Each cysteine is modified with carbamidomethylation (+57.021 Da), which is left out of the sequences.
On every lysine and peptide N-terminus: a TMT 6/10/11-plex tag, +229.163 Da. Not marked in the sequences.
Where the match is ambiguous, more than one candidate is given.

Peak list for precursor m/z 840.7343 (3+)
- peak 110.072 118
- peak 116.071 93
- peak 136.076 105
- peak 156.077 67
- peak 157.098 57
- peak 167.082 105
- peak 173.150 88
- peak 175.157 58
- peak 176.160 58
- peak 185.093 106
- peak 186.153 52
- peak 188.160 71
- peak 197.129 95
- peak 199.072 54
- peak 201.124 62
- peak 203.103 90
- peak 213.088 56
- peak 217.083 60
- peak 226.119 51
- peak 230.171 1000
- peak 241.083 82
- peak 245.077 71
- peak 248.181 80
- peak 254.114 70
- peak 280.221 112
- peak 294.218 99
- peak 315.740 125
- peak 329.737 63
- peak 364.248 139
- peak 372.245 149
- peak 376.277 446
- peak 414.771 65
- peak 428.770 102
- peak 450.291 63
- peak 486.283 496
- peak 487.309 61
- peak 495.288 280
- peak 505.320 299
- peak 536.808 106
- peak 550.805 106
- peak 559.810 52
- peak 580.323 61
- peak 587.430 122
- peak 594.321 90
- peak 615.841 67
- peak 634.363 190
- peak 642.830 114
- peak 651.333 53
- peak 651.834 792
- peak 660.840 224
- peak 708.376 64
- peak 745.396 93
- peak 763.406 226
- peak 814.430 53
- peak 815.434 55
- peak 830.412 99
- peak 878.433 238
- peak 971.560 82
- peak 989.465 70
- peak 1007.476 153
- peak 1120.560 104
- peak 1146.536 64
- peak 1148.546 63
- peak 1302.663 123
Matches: {"KAS[Phospho]EDESDLEDEEEK": 0.98}
Modified residues: phosphorylation on S3
Formula: C93[13C]12H170N20[15N]3O45P
Precursor mass error: +1.5 ppm
Matched intensity: 62%
Backbone bonds with an ion: 9 of 14
Measured neutral mass: 2519.181 Da
Matched peaks:
y1 +K	376.277
y2 +E	505.320
y3 +E	634.363
y4 +E	763.406
y5 +D	878.433
y6 +E	1007.476
y7 +L	1120.560
b1 +K	587.430
b1^2+	294.218
b2^2+ +A	329.737
y2-H2O	487.309
y4-H2O	745.396
y6-H2O	989.465
b3-H3PO4^2+	364.248
b4-H3PO4^2+	428.770
b5-H3PO4	971.560
b5-H3PO4^2+	486.283
b6-H3PO4^2+	550.805
b7-H3PO4^2+	594.321
b8-H3PO4	1302.663
b8-H3PO4^2+	651.834
b9-H3PO4^2+	708.376
b11-H3PO4^2+	830.412
int ES-H2O	199.072
int ES	217.083
int ED	245.077
whole tag	230.171

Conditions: Derived from Mus musculus.